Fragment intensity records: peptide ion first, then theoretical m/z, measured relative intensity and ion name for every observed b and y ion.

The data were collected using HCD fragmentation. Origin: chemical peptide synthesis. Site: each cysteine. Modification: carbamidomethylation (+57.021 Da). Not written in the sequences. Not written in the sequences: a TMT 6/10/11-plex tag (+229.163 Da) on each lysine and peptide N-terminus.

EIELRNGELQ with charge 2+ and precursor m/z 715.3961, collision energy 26
(147.076 | 36) [y1]  (260.160 | 16) [y2]  (359.213 | 37) [b1]  (435.766 | 18) [b5++]  (472.297 | 16) [b2]  (492.787 | 16) [b6++]  (585.819 | 91) [b8++]  (601.339 | 90) [b3]  (642.361 | 86) [b9++]  (829.453 | 100) [y7]
(870.525 | 9) [b5]  (958.495 | 24) [y8]  (1071.579 | 51) [y9]  (1170.632 | 16) [b8]  (1283.716 | 19) [b9]

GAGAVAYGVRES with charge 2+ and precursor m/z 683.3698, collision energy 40
(106.050 | 2) [y1]  (287.192 | 28) [b1]  (358.229 | 18) [b2]  (391.194 | 17) [y3]  (415.250 | 19) [b3]  (486.287 | 76) [b4]  (490.262 | 7) [y4]  (547.283 | 14) [y5]  (566.327 | 29) [b10++]  (585.356 | 92) [b5]
(630.849 | 5) [b11++]  (656.393 | 100) [b6]  (710.347 | 9) [y6]  (781.384 | 14) [y7]  (819.456 | 26) [b7]  (876.478 | 49) [b8]  (880.452 | 11) [y8]  (951.489 | 5) [y9]  (975.546 | 11) [b9]  (1008.511 | 17) [y10]
(1079.548 | 9) [y11]

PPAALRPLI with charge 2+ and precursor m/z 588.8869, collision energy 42
(132.102 | 4) [y1]  (245.186 | 14) [y2]  (327.223 | 7) [b1]  (342.239 | 26) [y3]  (418.271 | 58) [b6++]  (424.276 | 2) [b2]  (425.779 | 2) [y8++]  (466.798 | 5) [b7++]  (495.313 | 36) [b3]  (498.340 | 9) [y4]
(523.340 | 7) [b8++]  (566.350 | 100) [b4]  (611.424 | 6) [y5]  (679.434 | 33) [b5]  (682.461 | 7) [y6]  (753.498 | 8) [y7]  (835.535 | 9) [b6]  (850.551 | 67) [y8]

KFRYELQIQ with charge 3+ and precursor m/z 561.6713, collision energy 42
(147.076 | 90) [y1]  (260.160 | 14) [y2]  (294.218 | 4) [b1++]  (367.752 | 4) [b2++]  (445.802 | 16) [b3++]  (501.303 | 1) [y4]  (527.334 | 6) [b4++]  (587.428 | 4) [b1]  (591.855 | 100) [b5++]  (648.397 | 43) [b6++]
(712.427 | 32) [b7++]  (1182.703 | 4) [b5]  (1295.788 | 2) [b6]

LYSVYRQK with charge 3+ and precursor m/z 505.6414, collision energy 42
(330.721 | 3) [y3++]  (343.254 | 50) [b1]  (376.276 | 93) [y1]  (412.253 | 6) [y4++]  (461.787 | 3) [y5++]  (504.334 | 63) [y2]  (506.318 | 95) [b2]  (570.324 | 2) [b7++]  (586.835 | 28) [y7++]  (593.350 | 100) [b3]
(692.418 | 38) [b4]  (823.499 | 4) [y4]  (855.481 | 11) [b5]  (1009.599 | 4) [y6]  (1011.582 | 2) [b6]  (1172.662 | 5) [y7]